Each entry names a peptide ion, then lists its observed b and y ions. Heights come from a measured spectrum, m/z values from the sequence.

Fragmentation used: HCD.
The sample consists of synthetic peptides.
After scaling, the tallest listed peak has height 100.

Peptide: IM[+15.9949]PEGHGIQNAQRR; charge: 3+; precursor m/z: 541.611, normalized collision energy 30
175.1190;1% [y1]
261.1267;5% [b2]
471.7650;1% [y8++]
540.2945;1% [y9++]
547.2584;1% [b10++]
568.8052;7% [y10++]
633.3265;3% [y11++]
681.8529;100% [y12++]
755.3706;2% [y13++]

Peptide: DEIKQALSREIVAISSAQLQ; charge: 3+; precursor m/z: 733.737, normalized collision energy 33
147.0764;100% [y1]
245.0768;19% [b2]
260.1605;29% [y2]
358.1609;6% [b3]
585.8093;4% [b10++]
642.3513;10% [b11++]
691.8856;11% [b12++]
727.4041;37% [b13++]
783.9461;12% [b14++]
798.4356;7% [b7]
827.4622;4% [b15++]
970.5260;8% [b18++]

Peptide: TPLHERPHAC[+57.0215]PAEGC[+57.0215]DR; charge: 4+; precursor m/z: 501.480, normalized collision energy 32
175.1190;15% [y1]
199.1077;4% [b2]
225.5919;3% [y3++]
254.1026;2% [y4++]
290.1459;9% [y2]
312.1918;2% [b3]
323.5069;1% [b8+++]
347.1859;1% [b9+++]
367.7008;1% [b6++]
400.5294;22% [b10+++]
402.6689;5% [y7++]
449.2507;4% [b4]
450.1765;9% [y3]
484.7567;10% [b8++]
507.1980;66% [y4]
520.2752;18% [b9++]
564.5757;2% [y14+++]
578.2933;9% [b5]
600.2905;100% [b10++]
602.2704;1% [y15+++]
634.6213;1% [y16+++]
636.2406;69% [y5]
648.8170;3% [b11++]
684.3355;15% [b12++]
707.2777;9% [y6]
734.3944;3% [b6]
748.8568;2% [b13++]
777.3676;1% [b14++]
777.8304;1% [y13++]
804.3305;7% [y7]
846.3599;1% [y14++]
968.5061;1% [b8]
1039.5432;2% [b9]

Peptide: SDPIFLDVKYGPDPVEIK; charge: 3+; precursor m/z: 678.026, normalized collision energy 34
147.1128;42% [y1]
203.0663;19% [b2]
260.1969;39% [y2]
300.1190;25% [b3]
389.2395;10% [y3]
413.2031;5% [b4]
573.3137;12% [y10++]
585.3607;100% [y5]
622.8479;19% [y11++]
680.3614;13% [y12++]
736.9034;21% [y13++]
797.4404;22% [y7]
810.4376;62% [y14++]
854.4618;60% [y8]
866.9796;14% [y15++]
887.4509;9% [b8]
915.5060;11% [y16++]
1017.5251;67% [y9]
1145.6201;24% [y10]
1244.6885;7% [y11]
1359.7155;10% [y12]
1619.8679;6% [y14]

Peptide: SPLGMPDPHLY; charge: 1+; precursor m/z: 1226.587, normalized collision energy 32
185.0921;3% [b2]
298.1761;2% [b3]
355.1976;12% [b4]
432.2242;16% [y3]
486.2381;17% [b5]
529.2769;100% [y4]
583.2908;2% [b6]
644.3038;2% [y5]
698.3178;16% [b7]
741.3566;37% [y6]
872.3971;5% [y7]
929.4186;14% [y8]
932.4294;18% [b9]
1042.5027;6% [y9]
1045.5135;17% [b10]
1139.5554;3% [y10]

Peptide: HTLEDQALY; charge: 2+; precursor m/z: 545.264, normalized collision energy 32
182.0812;50% [y1]
239.1139;10% [b2]
241.1239;1% [b4++]
295.1652;25% [y2]
298.6374;3% [b5++]
352.1979;5% [b3]
362.6667;12% [b6++]
398.1852;5% [b7++]
481.2405;14% [b4]
596.2675;21% [b5]
724.3260;53% [b6]
795.3632;100% [b7]
908.4472;12% [b8]

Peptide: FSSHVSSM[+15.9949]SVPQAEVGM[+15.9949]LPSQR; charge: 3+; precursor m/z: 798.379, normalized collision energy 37
175.1190;41% [y1]
235.1077;6% [b2]
244.1348;6% [y4++]
303.1775;8% [y2]
440.1869;6% [b8++]
459.1987;52% [b4]
487.2623;100% [y4]
558.2671;74% [b5]
600.3464;25% [y5]
645.2991;29% [b6]
664.8350;10% [y12++]
732.3311;19% [b7]
747.3818;10% [y6]
804.4033;64% [y7]
879.3665;15% [b8]
903.4717;26% [y8]
966.3986;23% [b9]
1032.5143;19% [y9]
1065.4669;20% [b10]
1103.5514;27% [y10]
1231.6100;9% [y11]
1328.6627;30% [y12]

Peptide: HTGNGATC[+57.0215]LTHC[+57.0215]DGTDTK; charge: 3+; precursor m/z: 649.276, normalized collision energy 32
147.1128;24% [y1]
239.1139;54% [b2]
248.1605;100% [y2]
269.6221;5% [b6++]
363.1874;8% [y3]
410.1783;5% [b4]
467.1902;19% [y8++]
467.1997;19% [b5]
517.7140;5% [y9++]
521.2566;16% [y5]
538.2368;8% [b6]
575.7565;4% [b11++]
636.2835;13% [y6]
639.2845;10% [b7]
704.7952;9% [y12++]
713.2853;7% [b13++]
741.7961;5% [b14++]
768.8245;3% [y14++]
796.3141;28% [y7]
799.3152;11% [b8]
849.8334;38% [b16++]
854.3567;28% [y16++]
900.3572;7% [b17++]
904.8806;19% [y17++]
912.3992;8% [b9]
933.3730;28% [y8]
1013.4469;11% [b10]
1034.4208;20% [y9]
1147.5048;7% [y10]
1150.5059;4% [b11]
1307.5355;6% [y11]
1408.5831;4% [y12]